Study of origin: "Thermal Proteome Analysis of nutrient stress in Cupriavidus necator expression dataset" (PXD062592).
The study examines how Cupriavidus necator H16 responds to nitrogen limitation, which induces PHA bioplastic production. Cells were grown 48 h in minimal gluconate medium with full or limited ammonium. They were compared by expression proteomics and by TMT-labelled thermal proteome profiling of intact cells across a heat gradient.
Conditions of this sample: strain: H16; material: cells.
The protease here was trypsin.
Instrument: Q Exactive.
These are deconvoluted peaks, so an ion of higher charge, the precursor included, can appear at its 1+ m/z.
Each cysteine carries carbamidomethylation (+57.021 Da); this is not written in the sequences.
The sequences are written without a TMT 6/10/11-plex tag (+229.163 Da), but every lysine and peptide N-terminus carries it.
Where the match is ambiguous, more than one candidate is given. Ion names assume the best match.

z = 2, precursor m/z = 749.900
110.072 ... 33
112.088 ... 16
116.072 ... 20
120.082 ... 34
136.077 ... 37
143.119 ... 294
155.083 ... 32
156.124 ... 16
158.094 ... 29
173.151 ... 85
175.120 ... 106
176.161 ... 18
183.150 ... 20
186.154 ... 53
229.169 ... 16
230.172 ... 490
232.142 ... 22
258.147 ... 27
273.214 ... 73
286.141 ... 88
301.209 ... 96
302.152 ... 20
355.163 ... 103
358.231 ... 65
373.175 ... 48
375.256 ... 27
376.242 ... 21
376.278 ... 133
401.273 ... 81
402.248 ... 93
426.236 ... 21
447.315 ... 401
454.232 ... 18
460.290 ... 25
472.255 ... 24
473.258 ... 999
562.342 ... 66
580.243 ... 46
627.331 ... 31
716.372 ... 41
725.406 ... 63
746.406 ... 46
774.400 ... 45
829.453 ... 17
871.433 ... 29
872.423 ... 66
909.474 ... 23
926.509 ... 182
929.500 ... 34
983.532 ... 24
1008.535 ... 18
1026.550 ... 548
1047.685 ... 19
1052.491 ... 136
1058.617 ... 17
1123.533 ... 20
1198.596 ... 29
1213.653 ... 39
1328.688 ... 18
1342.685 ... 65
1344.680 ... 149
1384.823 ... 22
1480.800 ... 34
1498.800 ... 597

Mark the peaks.
y1 (376.28), y2 (447.32), y3 (562.34), y4 (725.41), y6 (929.50), y7 (1026.55), y9 (1198.60), b1 (301.21), b2 (358.23), b3 (473.26), b5 (627.33), b6 (774.40), b8 (1052.49), b9 (1123.53), y7-H2O (1008.54), a1 (273.21), a6 (746.41), precursor (1498.80), PG internal (155.08), PGF internal (302.15), PGFYD internal (580.24), F immonium (120.08), Y immonium (136.08), intact tag (230.17)

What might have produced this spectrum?
  AGDPGFYDAK, 99%

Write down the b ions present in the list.
b1, b2, b3, b5, b6, b8 and b9.

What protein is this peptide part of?
3-methylmercaptopropionyl-CoA dehydrogenase (H16_A0816, Q0KDF8), residues 548 to 557.